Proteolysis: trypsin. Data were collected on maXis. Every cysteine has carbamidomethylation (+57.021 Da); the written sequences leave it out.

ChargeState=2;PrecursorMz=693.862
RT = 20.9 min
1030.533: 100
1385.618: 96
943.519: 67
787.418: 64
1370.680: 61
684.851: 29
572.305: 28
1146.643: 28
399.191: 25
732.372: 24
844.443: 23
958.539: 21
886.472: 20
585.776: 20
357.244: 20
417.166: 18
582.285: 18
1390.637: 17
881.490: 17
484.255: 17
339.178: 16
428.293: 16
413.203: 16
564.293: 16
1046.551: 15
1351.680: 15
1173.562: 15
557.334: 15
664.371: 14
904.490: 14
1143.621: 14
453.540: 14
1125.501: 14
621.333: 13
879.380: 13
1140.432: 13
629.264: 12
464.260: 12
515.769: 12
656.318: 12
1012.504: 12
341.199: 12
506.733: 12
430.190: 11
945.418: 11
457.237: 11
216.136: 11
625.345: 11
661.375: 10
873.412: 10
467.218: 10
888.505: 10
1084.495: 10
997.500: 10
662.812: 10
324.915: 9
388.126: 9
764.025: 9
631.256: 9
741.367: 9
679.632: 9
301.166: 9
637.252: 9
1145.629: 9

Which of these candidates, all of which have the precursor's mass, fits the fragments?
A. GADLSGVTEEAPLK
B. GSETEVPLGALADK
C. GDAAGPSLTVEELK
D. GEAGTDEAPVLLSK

Chosen: A (GADLSGVTEEAPLK). Matched b and y ions per candidate: 10 for A, 0 for B, 2 for C and 0 for D.

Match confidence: 99%
Peak annotations:
y3: 357.244
y4: 428.293
y10 2+: 515.769
y5: 557.334
y11 2+: 572.305
b7-H2O: 582.285
precursor-H2O 2+: 684.851
y7: 787.418
y8: 886.472
y9: 943.519
y10: 1030.533
y11: 1143.621